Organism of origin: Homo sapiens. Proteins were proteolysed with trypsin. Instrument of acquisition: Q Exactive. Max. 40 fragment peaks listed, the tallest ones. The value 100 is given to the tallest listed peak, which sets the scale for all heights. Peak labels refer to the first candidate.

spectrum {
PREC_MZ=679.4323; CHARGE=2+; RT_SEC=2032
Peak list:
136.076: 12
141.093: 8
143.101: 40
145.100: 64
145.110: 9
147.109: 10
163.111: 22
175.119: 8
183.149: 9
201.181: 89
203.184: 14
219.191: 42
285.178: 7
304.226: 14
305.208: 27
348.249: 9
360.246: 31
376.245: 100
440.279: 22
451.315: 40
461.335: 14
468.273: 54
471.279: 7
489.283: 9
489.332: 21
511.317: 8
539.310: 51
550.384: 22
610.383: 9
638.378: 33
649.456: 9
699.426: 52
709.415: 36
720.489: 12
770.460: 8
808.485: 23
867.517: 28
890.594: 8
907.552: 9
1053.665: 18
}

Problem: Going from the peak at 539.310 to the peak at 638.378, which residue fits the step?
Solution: A gap of 99.068 fits valine (V), residue mass 99.068.

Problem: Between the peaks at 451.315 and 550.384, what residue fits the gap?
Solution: That is a gap of 99.069, so it matches valine (V) (residue mass 99.068).

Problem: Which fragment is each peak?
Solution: 451.32 [y1 +K[iTRAQ8plex]]; 550.38 [y2 +V]; 649.46 [y3 +V]; 720.49 [y4 +A]; 890.59 [y6 +AV]; 468.27 [b1 +[iTRAQ8plex]-Y]; 539.31 [b2 +A]; 638.38 [b3 +V]; 709.42 [b4 +A]; 808.49 [b5 +V]; 907.55 [b6 +V]; 440.28 [a1]; 511.32 [a2]; 610.38 [a3]; 136.08 [imm(Y)]; 305.21 [intact tag]

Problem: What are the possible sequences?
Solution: {"[iTRAQ8plex]-YAVAVVK[iTRAQ8plex]": 0.99}